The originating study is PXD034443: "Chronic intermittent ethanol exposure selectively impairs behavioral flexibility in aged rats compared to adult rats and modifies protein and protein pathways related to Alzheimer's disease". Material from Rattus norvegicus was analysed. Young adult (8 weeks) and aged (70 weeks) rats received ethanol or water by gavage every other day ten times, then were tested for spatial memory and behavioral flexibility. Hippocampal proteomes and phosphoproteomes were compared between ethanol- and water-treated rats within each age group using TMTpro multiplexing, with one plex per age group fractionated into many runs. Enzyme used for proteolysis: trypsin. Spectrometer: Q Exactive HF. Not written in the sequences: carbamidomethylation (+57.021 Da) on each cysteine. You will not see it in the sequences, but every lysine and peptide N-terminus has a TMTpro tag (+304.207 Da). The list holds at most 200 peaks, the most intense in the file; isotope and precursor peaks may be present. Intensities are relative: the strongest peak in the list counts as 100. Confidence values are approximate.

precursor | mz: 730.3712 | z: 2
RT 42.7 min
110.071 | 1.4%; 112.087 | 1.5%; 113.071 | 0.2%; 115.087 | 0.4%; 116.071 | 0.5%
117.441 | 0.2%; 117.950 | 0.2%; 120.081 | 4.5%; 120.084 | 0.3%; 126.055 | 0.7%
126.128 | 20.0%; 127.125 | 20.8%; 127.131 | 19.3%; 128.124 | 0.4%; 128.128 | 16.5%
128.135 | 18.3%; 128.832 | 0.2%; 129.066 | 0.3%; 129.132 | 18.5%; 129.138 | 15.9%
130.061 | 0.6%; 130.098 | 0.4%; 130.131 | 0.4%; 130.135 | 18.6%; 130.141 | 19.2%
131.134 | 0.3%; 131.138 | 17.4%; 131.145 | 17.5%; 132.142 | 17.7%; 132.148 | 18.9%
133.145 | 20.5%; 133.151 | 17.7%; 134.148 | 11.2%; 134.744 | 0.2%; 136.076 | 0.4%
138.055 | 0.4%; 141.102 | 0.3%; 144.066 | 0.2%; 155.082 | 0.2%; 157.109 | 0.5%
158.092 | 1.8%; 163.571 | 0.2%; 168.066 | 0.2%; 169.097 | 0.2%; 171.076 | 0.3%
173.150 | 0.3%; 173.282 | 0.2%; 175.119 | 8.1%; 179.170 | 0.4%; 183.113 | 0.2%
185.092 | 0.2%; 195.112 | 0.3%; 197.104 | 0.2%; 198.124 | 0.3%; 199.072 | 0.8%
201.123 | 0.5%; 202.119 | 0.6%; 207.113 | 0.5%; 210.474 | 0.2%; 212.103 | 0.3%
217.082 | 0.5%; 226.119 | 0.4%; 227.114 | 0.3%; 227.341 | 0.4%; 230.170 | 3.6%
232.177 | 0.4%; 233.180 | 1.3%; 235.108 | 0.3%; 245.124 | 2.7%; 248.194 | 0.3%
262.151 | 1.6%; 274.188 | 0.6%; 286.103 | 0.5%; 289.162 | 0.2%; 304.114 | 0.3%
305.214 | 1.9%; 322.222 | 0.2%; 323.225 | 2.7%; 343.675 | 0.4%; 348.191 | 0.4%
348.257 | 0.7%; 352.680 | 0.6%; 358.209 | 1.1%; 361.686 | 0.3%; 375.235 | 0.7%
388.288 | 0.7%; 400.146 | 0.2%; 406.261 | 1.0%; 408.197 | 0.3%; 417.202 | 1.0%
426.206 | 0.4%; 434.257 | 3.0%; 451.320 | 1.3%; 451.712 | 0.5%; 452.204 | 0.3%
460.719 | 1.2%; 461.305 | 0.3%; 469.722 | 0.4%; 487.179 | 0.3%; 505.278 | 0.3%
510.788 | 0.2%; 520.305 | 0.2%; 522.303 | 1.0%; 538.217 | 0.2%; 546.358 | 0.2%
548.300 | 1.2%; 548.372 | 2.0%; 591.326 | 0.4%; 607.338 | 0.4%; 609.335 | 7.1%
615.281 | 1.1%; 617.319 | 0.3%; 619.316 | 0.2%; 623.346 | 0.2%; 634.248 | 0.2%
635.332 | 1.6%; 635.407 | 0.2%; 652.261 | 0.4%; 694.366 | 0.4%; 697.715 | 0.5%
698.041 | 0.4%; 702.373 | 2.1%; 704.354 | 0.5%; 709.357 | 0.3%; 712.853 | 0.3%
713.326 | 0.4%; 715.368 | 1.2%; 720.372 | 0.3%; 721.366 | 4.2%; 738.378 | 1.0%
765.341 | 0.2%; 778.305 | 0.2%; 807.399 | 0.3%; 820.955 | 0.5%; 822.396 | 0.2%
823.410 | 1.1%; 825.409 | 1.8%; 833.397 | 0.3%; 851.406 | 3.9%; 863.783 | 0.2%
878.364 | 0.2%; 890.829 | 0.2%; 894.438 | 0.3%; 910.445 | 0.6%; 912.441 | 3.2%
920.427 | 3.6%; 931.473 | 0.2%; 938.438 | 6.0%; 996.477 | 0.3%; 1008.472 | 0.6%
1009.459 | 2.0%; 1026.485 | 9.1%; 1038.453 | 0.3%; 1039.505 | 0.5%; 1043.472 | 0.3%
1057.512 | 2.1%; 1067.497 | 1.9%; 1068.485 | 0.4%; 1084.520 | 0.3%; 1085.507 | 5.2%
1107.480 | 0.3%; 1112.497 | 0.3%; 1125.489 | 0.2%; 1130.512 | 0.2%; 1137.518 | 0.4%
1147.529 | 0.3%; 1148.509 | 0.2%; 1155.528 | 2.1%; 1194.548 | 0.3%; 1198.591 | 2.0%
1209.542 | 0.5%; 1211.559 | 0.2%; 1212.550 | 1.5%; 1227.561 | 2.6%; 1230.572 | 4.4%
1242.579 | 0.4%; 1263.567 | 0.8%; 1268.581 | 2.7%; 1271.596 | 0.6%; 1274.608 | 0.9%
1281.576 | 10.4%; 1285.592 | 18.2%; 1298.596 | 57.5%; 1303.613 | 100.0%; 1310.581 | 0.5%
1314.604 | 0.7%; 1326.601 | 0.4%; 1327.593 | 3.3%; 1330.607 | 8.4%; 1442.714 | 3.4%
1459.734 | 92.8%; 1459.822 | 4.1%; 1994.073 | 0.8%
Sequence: ENSSESFISR 0.99
Elemental formula: C55[13C]7H99N15[15N]2O23 | Calculated monoisotopic mass: 1458.7275 Da | Error: +0.2 ppm | Source protein: Ankyrin repeat and FYVE domain containing 1 (Ankfy1, A0A8I5Y6Q8) | Position in protein: 54-63 | Neutral mass: 1458.728 Da | Stretches of unproven order: none
Annotated peaks:
1459.734  prec
127.125  reporter ion
133.145  reporter ion
126.128  reporter ion
127.131  reporter ion
130.141  reporter ion
132.148  reporter ion
130.135  reporter ion
129.132  reporter ion
128.135  reporter ion
133.151  reporter ion
132.142  reporter ion
131.145  reporter ion
131.138  reporter ion
128.128  reporter ion
129.138  reporter ion
134.148  reporter ion
1026.485  y9
175.119  y1
609.335  y5
938.438  b6
1085.507  b7
120.081  imm(F)
721.366  prec-H2O 2+
851.406  b5
920.427  b6-H2O
912.441  y8
434.257  b1
245.124  y2-NH3
1057.512  a7
1009.459  y9-NH3
1198.591  b8
1067.497  b7-H2O
305.214  tag ion
825.409  y7
158.092  y1-NH3
635.332  b3
262.151  y2
112.087  imm(R-NH3)
548.300  b2
358.209  y3-NH3
823.410  a5
738.378  y6
522.303  y4
406.261  a1
375.235  y3
910.445  a6
1008.472  y9-H2O
157.109  y1-H2O
704.354  b4-H2O
591.326  y5-H2O
607.338  a3
1068.485  b7-NH3
130.131  reporter ion
128.124  reporter ion
617.319  b3-H2O
505.278  y4-NH3
131.134  reporter ion
807.399  y7-H2O
720.372  y6-H2O
894.438  y8-H2O
833.397  b5-H2O
520.305  a2